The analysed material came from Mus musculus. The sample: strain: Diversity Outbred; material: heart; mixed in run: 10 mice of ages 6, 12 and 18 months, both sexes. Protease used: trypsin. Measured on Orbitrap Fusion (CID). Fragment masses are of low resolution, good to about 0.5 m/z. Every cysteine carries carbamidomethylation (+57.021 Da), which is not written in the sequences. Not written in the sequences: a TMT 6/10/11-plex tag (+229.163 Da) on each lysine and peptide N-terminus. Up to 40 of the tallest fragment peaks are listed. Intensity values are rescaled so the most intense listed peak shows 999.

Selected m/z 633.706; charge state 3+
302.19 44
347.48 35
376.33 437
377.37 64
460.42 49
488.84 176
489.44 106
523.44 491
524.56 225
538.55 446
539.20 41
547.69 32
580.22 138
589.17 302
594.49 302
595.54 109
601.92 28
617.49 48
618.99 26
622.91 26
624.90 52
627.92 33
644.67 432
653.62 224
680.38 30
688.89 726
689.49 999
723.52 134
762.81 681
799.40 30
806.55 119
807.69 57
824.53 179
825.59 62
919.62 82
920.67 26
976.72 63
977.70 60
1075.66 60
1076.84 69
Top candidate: GPPDPILGVTEAFK
Certainty: near certain
Modified residues: only the fixed ones
Formula: C83[13C]8H145N17[15N]2O24
Calculated mass: 1898.0919 Da
Protein match: Aspartate aminotransferase, mitochondrial (Got2, P05202)
Location: 39-52
Protein's organism: Mus musculus
Neutral mass: 1898.096 Da
Specificity: one end was not made by the enzyme
Fragment matches: y1 (376.33); y2 (523.44); y3 (594.49); y4 (723.52); y5 (824.53); y8++ (547.69); b6 (806.55); b7 (919.62); b7++ (460.42); b8 (976.72); b8++ (488.84); b9 (1075.66); b9++ (538.55); b10++ (589.17); b11++ (653.62); b12++ (688.89); b13++ (762.81); b10-H2O++ (580.22); b11-H2O++ (644.67); p-H2O+++ (627.92); y1 isotope (377.37); y2 isotope (524.56); y3 isotope (595.54); b6 isotope (807.69); y5 isotope (825.59); b7 isotope (920.67)